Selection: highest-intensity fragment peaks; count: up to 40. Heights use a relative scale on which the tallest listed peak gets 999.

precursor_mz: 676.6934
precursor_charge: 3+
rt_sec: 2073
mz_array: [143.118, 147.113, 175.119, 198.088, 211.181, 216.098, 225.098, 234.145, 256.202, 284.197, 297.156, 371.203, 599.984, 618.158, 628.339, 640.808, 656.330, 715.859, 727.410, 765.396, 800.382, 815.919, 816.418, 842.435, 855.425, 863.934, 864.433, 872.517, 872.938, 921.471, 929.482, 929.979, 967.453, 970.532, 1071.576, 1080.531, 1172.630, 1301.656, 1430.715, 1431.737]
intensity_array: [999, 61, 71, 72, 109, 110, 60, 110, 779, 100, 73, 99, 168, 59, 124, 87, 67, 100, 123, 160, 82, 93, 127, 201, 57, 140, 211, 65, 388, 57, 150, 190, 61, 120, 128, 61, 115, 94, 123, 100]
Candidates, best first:
1. [Carbamidomethyl]-LLNTVEETTKDVSGLHSK 0.80
Peaks accounted for:
143.118 a1
256.202 a2
872.938 y16 2+
864.433 y16-NH3 2+
842.435 y8
929.979 y17 2+ M+1
765.396 y14 2+
929.482 y17 2+
863.934 y16-H2O 2+
1071.576 y10
816.418 y15 2+ M+1
628.339 y6
1430.715 y13
970.532 y9
1172.630 y11
216.098 int NT
234.145 y2
715.859 y13 2+
284.197 b2
371.203 y3
1301.656 b11
815.919 y15 2+
198.088 int NT-H2O
147.113 y1
225.098 int HS

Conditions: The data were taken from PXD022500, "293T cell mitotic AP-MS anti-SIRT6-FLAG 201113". The sample material stems from Homo sapiens. The proteins had been digested by trypsin. Instrument and fragmentation method: Q Exactive HF, HCD.